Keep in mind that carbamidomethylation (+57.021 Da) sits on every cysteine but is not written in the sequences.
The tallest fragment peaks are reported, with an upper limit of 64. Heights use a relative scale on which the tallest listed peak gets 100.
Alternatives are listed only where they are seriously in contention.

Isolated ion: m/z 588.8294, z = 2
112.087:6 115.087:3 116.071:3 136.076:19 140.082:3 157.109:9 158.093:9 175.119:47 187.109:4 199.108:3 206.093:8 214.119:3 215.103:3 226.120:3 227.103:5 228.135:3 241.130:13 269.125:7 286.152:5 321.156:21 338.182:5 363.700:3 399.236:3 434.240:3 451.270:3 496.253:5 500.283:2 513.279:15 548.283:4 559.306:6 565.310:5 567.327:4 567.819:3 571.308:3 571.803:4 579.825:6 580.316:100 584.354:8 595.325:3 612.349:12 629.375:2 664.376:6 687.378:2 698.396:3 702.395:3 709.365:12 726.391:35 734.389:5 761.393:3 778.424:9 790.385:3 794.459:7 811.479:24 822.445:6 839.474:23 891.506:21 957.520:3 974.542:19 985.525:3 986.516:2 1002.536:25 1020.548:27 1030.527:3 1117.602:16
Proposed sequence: RELNVNIYR
Confidence: 99%
Error: +2.7 ppm | Protein match: 5-hydroxytryptamine receptor 2C (HTR2C, P28335) | Organism: Homo sapiens | Precursor neutral mass: 1175.644 Da
Fragment ions: 175.119 [y1], 338.182 [y2], 451.270 [y3], 565.310 [y4], 664.376 [y5], 778.424 [y6], 891.506 [y7], 1020.548 [y8], 286.152 [b2], 399.236 [b3], 513.279 [b4], 612.349 [b5], 726.391 [b6], 363.700 [b6²⁺], 839.474 [b7], 1002.536 [b8], 157.109 [y1-H2O], 158.093 [y1-NH3], 321.156 [y2-NH3], 434.240 [y3-NH3], 548.283 [y4-NH3], 761.393 [y6-NH3], 269.125 [b2-NH3], 496.253 [b4-NH3], 595.325 [b5-NH3], 709.365 [b6-NH3], 822.445 [b7-NH3], 584.354 [a5], 698.396 [a6], 811.479 [a7], 974.542 [a8], 579.825 [p-H2O²⁺], 580.316 [p-NH3²⁺], 214.119 [int. NV], 228.135 [int. LN], 112.087 [immonium R-NH3], 136.076 [immonium Y]

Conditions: Biological source: Homo sapiens. Frag. method: HCD.